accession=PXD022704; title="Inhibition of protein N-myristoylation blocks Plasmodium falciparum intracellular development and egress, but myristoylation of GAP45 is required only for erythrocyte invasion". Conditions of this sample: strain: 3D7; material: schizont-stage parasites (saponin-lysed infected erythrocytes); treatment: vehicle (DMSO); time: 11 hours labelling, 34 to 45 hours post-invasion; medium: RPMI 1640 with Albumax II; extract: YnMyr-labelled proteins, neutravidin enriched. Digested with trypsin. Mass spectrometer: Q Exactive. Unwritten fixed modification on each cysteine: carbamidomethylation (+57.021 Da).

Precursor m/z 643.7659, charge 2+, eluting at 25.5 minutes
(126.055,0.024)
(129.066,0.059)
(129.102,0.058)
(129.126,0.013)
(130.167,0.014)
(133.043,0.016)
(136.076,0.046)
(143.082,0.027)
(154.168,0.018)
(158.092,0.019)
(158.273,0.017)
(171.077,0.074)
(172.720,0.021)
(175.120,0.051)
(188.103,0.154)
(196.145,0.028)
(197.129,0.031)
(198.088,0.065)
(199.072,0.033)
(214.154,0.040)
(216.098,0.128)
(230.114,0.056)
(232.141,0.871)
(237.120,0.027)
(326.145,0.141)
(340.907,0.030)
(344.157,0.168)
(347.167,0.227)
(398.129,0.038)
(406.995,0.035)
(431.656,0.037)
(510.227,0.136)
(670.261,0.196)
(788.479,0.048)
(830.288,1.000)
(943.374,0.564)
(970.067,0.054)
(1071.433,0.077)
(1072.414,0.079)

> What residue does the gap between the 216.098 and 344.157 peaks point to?
The spacing of 128.059 matches glutamine (Q), whose residue mass is 128.059.

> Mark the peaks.
133.043: imm. C(cam)
136.076: imm. Y
158.092: y1-NH3
175.120: y1
188.103: a2
198.088: b2-H2O
199.072: b2-NH3
216.098: b2
230.114: internal TQ
232.141: y2
326.145: b3-H2O
344.157: b3
347.167: y3
510.227: y4
670.261: y5
830.288: y6
943.374: y7
1071.433: y8

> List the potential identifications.
1) NTQICCYN(deam)GR 0.99

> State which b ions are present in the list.
b2 and b3.

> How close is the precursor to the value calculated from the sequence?
The mass error is -0.6 ppm, as the calculated m/z is 643.7663.